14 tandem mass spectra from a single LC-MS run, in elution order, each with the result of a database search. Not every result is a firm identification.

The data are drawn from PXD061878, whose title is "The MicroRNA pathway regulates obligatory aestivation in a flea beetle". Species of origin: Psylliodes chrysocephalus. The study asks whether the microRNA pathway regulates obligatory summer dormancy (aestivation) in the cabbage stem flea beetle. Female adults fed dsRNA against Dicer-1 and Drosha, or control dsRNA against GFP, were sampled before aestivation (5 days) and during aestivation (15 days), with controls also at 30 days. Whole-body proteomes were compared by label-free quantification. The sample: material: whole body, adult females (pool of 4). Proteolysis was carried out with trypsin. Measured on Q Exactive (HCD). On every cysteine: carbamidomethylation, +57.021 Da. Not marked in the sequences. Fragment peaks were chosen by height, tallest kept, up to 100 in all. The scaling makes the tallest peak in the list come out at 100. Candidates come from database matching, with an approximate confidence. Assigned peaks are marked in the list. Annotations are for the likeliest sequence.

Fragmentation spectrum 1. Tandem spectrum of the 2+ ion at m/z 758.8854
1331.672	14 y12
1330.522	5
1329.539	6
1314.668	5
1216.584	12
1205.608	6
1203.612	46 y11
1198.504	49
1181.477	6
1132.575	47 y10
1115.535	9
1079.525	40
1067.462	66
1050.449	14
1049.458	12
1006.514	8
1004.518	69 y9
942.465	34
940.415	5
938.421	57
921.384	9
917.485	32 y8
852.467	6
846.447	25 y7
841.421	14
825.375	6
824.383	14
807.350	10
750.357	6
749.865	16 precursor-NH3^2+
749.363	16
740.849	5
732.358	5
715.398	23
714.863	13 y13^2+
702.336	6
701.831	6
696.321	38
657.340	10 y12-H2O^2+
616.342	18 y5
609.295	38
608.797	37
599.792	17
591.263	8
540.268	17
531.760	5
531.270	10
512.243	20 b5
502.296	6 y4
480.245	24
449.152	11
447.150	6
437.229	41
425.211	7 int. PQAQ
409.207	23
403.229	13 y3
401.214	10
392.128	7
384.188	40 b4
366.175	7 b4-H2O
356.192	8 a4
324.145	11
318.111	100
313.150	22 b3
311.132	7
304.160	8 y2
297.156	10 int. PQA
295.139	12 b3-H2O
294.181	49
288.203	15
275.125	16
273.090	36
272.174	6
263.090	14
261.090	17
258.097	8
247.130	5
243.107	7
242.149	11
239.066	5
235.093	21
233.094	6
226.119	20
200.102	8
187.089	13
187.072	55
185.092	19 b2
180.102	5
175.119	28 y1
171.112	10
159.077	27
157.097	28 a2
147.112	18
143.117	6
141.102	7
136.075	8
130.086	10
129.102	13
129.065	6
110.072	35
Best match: SPQAQSAMVNVVER via the M+1 peak (0.99)

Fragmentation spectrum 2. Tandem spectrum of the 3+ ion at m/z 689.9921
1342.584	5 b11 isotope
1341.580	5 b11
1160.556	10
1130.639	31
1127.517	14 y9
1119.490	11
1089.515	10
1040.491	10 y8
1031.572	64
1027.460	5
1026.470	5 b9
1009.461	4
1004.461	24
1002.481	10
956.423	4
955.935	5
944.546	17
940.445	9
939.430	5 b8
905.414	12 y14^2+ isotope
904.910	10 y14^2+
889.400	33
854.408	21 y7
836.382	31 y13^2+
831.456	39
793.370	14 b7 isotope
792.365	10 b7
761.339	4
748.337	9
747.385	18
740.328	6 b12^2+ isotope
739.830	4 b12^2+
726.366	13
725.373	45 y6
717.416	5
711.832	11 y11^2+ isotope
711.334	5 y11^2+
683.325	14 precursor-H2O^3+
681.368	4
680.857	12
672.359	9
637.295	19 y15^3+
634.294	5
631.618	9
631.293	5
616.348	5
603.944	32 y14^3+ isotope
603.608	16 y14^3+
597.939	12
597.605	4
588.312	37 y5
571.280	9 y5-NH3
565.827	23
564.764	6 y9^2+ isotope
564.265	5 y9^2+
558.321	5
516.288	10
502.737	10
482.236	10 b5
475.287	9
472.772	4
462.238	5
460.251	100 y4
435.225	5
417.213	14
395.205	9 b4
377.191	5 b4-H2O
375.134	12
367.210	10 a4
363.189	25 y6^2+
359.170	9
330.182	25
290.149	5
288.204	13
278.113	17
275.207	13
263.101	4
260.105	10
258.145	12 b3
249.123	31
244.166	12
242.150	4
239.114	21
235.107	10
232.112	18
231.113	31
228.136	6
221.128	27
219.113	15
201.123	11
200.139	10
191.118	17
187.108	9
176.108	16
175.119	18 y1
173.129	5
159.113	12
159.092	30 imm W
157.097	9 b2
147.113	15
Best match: GVTHSYFFSWEHQPTSR via the M+2 peak (0.99)

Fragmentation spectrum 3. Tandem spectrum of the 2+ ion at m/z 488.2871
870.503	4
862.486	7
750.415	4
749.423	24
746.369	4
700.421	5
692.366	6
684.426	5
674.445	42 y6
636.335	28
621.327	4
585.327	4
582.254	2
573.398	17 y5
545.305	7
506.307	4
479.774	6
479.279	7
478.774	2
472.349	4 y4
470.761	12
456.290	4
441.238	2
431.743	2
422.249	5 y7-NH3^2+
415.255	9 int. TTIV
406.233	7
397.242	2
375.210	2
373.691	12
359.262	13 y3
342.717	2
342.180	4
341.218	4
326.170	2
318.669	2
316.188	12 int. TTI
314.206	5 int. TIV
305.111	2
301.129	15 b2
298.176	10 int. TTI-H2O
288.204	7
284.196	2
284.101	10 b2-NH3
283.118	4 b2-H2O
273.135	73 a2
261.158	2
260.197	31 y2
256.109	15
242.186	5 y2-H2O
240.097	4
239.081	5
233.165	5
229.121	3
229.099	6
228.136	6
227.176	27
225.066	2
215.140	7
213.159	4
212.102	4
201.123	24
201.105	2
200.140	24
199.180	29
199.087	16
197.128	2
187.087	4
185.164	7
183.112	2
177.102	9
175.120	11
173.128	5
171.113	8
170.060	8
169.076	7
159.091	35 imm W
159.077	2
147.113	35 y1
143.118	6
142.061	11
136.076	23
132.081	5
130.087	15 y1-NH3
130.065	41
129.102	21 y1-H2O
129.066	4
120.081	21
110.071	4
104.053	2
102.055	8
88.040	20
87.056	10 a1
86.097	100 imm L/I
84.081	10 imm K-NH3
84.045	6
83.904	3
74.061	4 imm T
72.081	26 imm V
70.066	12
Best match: NWTTIVLK via the M+1 peak (0.99)

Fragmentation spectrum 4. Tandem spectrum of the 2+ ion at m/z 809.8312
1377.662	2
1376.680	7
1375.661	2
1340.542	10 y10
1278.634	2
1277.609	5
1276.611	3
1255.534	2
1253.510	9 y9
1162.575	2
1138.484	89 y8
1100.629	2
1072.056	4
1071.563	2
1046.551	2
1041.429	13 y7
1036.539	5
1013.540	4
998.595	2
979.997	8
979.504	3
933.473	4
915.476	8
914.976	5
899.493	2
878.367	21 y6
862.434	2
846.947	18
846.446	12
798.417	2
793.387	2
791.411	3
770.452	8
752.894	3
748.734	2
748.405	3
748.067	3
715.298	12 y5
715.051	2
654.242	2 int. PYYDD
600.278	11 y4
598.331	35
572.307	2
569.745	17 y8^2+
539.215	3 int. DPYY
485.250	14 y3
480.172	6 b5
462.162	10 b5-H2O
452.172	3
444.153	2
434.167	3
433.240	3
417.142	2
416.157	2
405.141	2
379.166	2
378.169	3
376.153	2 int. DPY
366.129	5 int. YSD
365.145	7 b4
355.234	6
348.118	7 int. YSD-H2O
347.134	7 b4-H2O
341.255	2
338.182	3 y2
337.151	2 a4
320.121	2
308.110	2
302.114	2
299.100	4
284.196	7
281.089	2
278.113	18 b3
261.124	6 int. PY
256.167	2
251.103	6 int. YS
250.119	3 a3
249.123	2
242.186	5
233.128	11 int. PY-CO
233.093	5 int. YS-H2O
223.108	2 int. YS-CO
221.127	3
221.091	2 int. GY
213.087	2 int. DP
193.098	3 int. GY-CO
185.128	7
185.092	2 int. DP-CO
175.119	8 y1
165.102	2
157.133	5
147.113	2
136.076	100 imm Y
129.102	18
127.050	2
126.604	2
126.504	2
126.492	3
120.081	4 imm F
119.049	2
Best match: GGYSDPYYDDFYR via the M+1 peak (0.99)

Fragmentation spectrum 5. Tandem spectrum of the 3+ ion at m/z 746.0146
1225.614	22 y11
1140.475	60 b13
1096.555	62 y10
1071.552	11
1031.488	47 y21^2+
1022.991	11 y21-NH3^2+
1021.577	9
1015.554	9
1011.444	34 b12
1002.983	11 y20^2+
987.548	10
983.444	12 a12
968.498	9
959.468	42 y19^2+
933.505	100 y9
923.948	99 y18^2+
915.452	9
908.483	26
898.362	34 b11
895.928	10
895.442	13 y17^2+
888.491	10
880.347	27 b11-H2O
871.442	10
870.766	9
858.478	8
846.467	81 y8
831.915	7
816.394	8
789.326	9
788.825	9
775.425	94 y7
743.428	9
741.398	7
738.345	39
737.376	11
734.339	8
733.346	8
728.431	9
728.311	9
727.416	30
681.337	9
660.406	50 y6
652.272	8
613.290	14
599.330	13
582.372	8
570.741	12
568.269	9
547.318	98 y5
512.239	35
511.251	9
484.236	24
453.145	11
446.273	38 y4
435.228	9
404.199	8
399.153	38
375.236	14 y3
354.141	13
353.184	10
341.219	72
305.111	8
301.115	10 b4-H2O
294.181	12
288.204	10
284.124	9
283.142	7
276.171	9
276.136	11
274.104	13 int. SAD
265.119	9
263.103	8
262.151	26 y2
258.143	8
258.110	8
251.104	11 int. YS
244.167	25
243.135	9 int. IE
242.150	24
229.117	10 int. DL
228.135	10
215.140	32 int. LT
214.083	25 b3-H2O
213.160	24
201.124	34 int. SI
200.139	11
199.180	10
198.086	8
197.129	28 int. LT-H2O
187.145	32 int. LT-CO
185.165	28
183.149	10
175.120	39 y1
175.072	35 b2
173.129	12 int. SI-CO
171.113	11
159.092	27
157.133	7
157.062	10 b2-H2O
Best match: SSGSAGGADVSIEYSADLTALSR and a sodium ion in place of a proton (+21.982 Da), position not fixed by the fragments (0.90)

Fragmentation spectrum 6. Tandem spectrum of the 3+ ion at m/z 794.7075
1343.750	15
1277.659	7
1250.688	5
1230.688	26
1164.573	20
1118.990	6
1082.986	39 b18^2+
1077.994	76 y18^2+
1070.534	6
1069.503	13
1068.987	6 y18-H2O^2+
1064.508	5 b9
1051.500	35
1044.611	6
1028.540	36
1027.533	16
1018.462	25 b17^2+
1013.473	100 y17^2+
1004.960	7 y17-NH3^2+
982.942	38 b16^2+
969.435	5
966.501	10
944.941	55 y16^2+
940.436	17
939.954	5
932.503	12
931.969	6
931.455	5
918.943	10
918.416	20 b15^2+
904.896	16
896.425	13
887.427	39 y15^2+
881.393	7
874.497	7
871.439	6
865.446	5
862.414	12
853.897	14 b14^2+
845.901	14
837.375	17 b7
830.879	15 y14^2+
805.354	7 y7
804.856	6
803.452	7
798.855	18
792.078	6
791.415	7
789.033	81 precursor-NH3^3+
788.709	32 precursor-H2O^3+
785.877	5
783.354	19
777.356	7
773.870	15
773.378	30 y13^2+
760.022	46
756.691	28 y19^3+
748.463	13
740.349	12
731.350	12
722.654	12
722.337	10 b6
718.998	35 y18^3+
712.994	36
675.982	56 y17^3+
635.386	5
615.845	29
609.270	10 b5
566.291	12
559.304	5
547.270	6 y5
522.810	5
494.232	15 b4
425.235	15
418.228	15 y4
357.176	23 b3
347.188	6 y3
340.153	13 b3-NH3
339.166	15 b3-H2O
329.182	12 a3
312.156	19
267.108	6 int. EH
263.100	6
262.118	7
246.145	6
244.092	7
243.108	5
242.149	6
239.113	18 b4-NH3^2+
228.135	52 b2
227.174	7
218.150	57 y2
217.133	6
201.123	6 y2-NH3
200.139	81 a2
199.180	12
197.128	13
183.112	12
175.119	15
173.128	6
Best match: NLEHDLDNIREQ[Deamidated]VEEEAEAK (0.85); alternatively NLEHDLDN[Deamidated]IREQVEEEAEAK (0.10)
The doubt is over which residue is modified.

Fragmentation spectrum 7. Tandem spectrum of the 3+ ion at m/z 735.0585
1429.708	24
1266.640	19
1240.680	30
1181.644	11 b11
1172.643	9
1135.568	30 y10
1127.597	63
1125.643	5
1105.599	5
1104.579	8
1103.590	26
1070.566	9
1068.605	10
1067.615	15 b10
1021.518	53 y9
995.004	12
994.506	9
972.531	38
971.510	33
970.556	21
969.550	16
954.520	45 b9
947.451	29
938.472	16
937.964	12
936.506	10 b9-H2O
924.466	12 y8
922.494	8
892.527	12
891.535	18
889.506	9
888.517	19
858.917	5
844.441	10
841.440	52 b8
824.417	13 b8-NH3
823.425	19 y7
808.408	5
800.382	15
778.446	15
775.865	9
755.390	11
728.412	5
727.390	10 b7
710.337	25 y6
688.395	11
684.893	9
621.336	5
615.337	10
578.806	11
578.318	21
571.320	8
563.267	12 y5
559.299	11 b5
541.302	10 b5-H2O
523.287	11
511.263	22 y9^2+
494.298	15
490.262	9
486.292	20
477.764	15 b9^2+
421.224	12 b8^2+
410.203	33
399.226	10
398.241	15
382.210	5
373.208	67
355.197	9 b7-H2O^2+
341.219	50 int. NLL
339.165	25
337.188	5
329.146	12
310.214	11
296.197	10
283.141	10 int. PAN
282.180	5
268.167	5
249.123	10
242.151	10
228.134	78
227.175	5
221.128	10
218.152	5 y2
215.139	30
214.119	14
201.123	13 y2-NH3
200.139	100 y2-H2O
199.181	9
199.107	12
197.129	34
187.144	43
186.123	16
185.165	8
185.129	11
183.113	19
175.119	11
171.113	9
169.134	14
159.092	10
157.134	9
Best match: KLTDTPANLLNPTIFSEEAK via the M+1 peak (0.99)

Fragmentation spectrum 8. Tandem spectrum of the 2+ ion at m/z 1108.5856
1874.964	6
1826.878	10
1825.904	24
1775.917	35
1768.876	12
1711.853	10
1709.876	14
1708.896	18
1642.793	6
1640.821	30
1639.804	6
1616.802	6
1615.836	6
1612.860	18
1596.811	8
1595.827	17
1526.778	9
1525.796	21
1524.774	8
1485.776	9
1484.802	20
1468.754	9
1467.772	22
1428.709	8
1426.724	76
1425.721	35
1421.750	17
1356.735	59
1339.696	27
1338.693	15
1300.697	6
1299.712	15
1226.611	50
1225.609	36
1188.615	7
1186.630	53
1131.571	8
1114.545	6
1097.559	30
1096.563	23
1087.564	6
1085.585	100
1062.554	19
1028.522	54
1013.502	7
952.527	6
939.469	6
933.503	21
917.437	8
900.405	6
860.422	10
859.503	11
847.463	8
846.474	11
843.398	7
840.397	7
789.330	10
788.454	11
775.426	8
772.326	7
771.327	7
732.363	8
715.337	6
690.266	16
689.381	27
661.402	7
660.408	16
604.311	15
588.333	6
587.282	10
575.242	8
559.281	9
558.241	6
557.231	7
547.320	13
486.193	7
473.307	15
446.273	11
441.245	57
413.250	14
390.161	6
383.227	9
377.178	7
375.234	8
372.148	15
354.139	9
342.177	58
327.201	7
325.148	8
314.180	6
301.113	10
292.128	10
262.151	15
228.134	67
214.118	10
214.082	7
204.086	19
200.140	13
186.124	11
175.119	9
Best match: no confident match

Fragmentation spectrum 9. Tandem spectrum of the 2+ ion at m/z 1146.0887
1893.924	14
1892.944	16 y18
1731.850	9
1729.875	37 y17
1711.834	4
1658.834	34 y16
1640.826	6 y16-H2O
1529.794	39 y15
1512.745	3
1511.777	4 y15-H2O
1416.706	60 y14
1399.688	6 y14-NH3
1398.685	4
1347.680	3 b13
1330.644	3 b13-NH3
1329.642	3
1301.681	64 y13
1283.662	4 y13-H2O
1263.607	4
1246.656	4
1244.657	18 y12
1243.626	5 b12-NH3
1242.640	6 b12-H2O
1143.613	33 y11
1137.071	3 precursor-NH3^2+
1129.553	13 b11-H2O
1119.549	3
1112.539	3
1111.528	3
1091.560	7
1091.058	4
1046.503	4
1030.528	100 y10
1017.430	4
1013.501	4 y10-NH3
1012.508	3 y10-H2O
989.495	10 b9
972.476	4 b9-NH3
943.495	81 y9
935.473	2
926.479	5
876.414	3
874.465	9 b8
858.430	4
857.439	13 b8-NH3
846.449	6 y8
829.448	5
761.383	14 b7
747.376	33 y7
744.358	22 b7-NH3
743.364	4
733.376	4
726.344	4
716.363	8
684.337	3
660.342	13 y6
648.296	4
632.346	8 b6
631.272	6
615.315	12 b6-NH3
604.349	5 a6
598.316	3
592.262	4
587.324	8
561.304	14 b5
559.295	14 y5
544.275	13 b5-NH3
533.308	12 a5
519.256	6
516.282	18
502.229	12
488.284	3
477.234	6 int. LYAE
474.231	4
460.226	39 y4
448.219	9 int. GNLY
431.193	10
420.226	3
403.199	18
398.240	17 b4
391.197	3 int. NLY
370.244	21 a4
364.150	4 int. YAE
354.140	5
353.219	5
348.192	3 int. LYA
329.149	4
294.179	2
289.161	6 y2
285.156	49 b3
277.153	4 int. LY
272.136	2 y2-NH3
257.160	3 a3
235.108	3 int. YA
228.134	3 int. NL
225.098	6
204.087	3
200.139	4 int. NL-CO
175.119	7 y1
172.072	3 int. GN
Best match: LGNLYAELDGTISPVSTVGNNR via the M+1 peak (0.99)

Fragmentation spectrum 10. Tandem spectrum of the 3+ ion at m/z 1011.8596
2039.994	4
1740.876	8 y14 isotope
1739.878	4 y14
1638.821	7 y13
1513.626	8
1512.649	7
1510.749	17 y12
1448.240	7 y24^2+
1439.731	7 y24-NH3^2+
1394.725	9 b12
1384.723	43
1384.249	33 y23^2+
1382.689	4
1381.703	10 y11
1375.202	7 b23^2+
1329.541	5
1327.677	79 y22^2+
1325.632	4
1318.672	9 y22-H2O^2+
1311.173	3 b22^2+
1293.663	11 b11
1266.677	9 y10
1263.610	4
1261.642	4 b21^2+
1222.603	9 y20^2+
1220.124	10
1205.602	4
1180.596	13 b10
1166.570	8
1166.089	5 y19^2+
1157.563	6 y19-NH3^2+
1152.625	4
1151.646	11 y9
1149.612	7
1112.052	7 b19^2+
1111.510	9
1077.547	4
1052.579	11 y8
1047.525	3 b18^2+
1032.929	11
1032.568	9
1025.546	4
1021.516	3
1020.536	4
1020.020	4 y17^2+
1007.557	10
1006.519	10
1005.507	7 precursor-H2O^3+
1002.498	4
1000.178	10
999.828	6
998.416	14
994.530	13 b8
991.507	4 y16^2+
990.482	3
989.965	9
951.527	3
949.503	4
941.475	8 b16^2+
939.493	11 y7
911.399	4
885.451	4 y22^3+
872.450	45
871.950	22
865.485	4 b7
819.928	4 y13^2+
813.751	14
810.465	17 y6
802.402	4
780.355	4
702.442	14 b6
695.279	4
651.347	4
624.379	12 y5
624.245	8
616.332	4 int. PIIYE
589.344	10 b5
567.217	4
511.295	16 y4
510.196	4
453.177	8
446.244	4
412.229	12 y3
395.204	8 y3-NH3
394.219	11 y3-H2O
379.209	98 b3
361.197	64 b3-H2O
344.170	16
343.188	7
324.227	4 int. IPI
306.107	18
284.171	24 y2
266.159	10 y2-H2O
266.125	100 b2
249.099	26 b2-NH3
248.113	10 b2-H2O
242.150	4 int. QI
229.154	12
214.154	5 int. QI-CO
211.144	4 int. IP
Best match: HQIPIIYEGELTKEDDVLEWLVQHK via the M+1 peak (0.99)

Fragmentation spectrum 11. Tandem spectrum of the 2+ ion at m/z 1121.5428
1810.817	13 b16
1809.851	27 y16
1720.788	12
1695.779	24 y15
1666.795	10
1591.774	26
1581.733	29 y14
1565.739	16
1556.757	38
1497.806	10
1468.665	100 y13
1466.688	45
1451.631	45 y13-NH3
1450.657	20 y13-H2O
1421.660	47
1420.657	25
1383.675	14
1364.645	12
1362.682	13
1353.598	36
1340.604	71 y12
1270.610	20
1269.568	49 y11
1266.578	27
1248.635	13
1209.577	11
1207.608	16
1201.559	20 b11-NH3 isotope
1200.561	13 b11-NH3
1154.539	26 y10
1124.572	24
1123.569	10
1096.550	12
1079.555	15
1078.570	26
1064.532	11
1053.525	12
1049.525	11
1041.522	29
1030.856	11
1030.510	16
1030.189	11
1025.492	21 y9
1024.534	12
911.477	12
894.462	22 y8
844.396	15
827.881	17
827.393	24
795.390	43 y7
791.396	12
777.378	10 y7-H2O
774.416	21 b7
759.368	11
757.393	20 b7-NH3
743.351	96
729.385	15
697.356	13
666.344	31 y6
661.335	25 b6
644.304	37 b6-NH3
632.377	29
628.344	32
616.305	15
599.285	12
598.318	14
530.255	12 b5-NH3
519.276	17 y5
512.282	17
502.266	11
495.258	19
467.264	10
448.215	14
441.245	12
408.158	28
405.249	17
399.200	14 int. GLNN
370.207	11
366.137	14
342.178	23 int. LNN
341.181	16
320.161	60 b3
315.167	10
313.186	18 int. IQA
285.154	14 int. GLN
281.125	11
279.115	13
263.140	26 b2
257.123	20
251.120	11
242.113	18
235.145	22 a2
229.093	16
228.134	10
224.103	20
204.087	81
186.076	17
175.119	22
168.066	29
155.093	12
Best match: VYGLNNIQADEMVEFSS[Formyl]GLK (0.45); alternatively VYGLNNIQADEMVEFS[Formyl]SGLK (0.45)
The doubt is over which residue is modified.

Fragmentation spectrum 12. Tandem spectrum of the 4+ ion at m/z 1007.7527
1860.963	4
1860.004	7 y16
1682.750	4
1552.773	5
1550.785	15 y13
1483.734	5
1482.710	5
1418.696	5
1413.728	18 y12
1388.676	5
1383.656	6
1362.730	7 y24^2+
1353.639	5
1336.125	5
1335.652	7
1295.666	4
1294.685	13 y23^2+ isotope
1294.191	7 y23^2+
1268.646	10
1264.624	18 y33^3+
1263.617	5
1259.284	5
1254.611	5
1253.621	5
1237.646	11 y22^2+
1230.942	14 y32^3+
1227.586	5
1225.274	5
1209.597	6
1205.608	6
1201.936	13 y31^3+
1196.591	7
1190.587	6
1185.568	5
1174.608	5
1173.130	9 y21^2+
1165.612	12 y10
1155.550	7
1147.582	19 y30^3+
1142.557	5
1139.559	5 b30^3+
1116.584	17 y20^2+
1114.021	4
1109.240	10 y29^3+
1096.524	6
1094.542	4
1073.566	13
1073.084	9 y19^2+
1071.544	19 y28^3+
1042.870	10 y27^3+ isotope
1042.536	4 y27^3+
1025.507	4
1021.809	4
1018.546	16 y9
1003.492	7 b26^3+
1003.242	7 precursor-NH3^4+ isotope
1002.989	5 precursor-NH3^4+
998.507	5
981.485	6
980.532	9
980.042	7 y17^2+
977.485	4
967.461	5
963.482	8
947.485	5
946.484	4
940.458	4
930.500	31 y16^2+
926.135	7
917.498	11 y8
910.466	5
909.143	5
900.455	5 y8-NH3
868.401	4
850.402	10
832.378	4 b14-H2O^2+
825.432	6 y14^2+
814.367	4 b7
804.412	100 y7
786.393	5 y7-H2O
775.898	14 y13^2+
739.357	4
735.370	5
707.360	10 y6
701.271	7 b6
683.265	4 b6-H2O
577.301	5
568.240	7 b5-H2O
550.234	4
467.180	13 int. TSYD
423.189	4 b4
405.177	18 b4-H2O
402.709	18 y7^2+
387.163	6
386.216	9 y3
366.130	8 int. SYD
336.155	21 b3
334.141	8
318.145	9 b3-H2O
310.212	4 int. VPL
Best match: AYTSYDISCLQHLELSGEVPLVHFTFTLPPSHPNR via the M+2 peak (0.95)

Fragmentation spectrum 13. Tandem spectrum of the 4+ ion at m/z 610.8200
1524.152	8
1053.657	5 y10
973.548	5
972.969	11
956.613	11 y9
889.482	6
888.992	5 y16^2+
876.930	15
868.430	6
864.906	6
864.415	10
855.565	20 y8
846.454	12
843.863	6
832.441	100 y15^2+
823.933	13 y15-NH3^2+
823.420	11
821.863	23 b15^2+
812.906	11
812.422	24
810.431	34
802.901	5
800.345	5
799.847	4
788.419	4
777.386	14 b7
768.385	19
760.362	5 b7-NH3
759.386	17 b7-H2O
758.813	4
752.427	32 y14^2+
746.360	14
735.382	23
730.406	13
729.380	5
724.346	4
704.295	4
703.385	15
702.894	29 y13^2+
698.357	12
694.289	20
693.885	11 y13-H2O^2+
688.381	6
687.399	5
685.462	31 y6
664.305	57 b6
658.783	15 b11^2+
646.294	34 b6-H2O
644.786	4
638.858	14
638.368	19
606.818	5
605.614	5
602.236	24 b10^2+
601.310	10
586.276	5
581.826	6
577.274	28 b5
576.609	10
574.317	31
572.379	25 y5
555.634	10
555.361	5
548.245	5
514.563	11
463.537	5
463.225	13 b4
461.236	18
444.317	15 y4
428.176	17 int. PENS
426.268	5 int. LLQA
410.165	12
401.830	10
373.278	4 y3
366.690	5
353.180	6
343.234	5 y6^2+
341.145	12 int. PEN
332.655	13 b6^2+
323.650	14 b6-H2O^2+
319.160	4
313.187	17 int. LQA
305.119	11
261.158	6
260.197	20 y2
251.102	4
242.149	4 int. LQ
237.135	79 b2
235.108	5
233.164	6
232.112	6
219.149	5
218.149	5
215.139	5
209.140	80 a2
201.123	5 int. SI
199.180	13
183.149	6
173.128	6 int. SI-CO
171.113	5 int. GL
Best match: HVPENSICVEIAPTGLLQAILK, carrying a calcium ion in place of two protons (+37.947 Da) at an undetermined site (0.90)

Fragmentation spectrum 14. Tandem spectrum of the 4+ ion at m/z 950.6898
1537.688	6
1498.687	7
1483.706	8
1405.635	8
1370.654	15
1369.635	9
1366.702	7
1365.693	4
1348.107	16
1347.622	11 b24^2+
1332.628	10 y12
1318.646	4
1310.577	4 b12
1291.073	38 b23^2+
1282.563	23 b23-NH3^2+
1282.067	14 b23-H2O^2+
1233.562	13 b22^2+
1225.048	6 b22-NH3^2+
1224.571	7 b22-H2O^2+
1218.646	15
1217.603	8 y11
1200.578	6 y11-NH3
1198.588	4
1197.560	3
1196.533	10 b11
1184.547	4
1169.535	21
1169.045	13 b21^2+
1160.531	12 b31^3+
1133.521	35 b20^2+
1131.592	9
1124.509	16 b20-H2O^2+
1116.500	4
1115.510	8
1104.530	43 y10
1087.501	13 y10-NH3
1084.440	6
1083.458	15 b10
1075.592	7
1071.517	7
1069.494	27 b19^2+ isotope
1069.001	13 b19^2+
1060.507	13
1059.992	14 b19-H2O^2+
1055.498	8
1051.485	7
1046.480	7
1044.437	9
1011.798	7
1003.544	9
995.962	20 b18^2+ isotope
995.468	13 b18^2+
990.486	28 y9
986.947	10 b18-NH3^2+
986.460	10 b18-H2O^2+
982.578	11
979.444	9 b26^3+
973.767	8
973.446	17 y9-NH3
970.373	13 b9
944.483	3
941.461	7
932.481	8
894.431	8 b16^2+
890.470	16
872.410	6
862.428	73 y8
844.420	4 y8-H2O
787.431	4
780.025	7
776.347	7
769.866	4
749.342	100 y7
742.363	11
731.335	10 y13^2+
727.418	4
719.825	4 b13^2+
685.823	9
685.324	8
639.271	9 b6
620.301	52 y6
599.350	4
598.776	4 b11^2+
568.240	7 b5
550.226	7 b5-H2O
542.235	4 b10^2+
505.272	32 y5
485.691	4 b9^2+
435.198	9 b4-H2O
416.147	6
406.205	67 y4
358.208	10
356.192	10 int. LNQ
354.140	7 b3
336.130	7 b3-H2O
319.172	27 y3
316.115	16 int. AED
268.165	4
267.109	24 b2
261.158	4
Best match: EHSVDASEDILNQVLHDSFEAEDLNQLEDVSSGR via the M+2 peak (0.98)